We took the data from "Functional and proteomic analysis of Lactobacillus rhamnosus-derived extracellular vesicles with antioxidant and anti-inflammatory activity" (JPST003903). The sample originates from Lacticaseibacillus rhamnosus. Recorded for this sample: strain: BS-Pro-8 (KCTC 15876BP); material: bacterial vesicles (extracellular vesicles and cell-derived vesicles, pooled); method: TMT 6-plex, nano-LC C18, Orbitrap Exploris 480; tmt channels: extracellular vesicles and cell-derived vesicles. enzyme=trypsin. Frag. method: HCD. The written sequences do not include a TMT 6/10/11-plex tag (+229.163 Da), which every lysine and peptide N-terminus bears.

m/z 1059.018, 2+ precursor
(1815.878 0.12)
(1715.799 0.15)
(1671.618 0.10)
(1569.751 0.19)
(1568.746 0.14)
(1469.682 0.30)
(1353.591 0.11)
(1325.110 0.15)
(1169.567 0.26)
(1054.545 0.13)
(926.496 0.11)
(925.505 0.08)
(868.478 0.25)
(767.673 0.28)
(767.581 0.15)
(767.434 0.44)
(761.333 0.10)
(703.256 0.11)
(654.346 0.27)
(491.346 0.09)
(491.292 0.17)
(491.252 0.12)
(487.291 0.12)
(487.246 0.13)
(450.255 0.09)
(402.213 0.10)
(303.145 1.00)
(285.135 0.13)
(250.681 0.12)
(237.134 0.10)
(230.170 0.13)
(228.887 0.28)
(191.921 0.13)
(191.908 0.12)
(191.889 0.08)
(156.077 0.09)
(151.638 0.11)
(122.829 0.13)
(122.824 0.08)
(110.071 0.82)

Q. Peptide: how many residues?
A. Residues: 17.

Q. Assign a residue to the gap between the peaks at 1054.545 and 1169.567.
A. Between the peaks lies a gap of 115.022, matching aspartate (D), for which the residue mass is 115.027.

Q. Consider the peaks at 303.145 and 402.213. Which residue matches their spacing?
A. It works out to 99.068, which fits valine (V) (residue mass 99.068).

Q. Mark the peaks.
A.
y2 +HF	303.145
y3 +V	402.213
b2 +GY	450.255
b4 +GF	654.346
b5 +I	767.434
b6 +T	868.478
b7 +G	925.505
b8 +E	1054.545
b9 +D	1169.567
b12 +GQD	1469.682
b13 +V	1568.746
b14 +F	1715.799
y2-H2O	285.135
internal-VH	237.134
imm H	110.071
intact tag	230.170
b13 iso1	1569.751

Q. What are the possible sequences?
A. GYGFITGEDGQDVFVHF - confident